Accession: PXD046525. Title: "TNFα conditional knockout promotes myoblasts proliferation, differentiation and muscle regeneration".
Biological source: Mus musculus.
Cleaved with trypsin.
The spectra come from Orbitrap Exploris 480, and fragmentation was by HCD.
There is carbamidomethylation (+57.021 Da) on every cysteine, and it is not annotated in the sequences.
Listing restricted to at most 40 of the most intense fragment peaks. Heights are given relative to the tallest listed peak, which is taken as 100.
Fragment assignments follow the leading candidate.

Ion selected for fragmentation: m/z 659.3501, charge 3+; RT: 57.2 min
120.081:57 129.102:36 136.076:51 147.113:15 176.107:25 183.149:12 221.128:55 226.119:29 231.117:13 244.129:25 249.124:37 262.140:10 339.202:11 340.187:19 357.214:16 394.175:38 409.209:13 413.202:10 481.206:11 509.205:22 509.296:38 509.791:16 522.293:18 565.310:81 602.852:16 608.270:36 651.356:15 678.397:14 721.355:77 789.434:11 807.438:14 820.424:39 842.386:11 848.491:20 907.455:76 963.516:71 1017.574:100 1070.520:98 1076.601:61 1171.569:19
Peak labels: 129.10 y1-H2O | 147.11 y1 | 226.12 y4-NH3++ | 244.13 ATA internal | 340.19 PLE internal | 413.20 b4-H2O | 509.30 y9++ | 565.31 y5 | 678.40 y6 | 789.43 y7-H2O | 807.44 y7 | 842.39 b9-H2O | 1017.57 y9
Rank 1: ETSLEGATAVPLEIPPSHK 0.90
Modifications: none | Share of listed intensity explained: 30% | Bonds covered: 5 of 18 | Protein match: Nascent polypeptide-associated complex subunit alpha, muscle-specific form (Naca, P70670) | Protein's organism: Mus musculus | Observed mass: 1975.028 Da | Stretches of unproven order: E1-V10, P11-L12, P15-H18